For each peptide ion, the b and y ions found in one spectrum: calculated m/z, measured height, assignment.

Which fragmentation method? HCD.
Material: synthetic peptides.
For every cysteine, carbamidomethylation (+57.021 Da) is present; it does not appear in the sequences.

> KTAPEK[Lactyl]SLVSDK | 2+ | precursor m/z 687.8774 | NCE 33
[147.113,31] "y1"
[398.240,27] "b4"
[424.740,6] "y7++"
[448.240,44] "y4"
[489.261,3] "y8++"
[527.282,21] "b5"
[648.356,71] "y6"
[727.398,10] "b6"
[848.472,83] "y7"
[927.515,2] "b8"
[977.515,100] "y8"

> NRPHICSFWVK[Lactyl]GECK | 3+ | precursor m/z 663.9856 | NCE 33
[147.113,22] "y1"
[253.135,23] "b4++"
[271.151,16] "b2"
[309.677,17] "b5++"
[505.263,100] "b4"
[618.347,27] "b5"
[649.317,10] "b10++"

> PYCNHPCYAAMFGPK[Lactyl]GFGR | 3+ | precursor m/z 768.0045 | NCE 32
[175.119,11] "y1"
[232.140,7] "y2"
[261.123,13] "b2"
[318.677,2] "y5++"
[367.203,53] "y6++"
[379.209,5] "y3"
[395.714,31] "y7++"
[421.154,1] "b3"
[436.230,35] "y4"
[469.248,18] "y8++"
[534.768,1] "y9++"
[535.197,1] "b4"
[617.742,1] "b10++"
[636.346,11] "y5"
[672.256,1] "b5"
[683.262,1] "b11++"
[733.399,63] "y6"
[785.307,1] "b13++"
[790.421,100] "y7"
[833.834,1] "b14++"
[884.408,1] "y15++"
[937.489,57] "y8"
[1068.530,24] "y9"
[1139.567,20] "y10"
[1210.604,7] "y11"
[1373.667,5] "y12"

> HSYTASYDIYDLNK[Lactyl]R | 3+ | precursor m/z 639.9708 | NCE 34
[175.119,100] "y1"
[225.098,16] "b2"
[375.235,7] "y2"
[489.209,7] "b4"
[489.278,28] "y3"
[560.246,14] "b5"
[602.362,43] "y4"
[647.278,14] "b6"
[717.389,48] "y5"
[880.452,53] "y6"
[925.369,39] "b8"
[1038.453,6] "b9"